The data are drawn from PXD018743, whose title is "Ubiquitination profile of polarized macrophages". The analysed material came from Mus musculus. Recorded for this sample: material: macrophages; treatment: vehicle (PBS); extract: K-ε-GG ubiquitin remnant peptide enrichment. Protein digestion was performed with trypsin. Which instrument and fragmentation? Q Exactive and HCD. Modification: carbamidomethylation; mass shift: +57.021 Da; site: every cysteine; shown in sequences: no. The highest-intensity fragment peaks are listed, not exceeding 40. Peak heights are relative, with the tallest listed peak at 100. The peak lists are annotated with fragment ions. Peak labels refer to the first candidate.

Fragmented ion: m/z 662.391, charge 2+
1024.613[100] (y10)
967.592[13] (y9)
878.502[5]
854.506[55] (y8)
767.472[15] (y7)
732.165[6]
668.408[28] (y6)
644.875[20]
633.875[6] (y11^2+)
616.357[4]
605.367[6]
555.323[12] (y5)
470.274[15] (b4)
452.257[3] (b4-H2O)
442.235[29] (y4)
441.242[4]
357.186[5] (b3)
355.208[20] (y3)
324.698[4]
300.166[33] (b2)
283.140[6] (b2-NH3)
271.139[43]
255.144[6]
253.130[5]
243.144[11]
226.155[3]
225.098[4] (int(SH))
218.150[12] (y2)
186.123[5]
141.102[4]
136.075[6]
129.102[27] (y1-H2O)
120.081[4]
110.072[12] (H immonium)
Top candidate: GK(gg)GLSVLLSHAK
Confidence: 0.99
Alternative assignments: none in contention
Elemental formula: C58H102N18O17
Protein match: Transmembrane glycoprotein NMB (Gpnmb, Q99P91)
Residues: 542-553
Protein's organism: Mus musculus
Precursor neutral mass: 1322.767 Da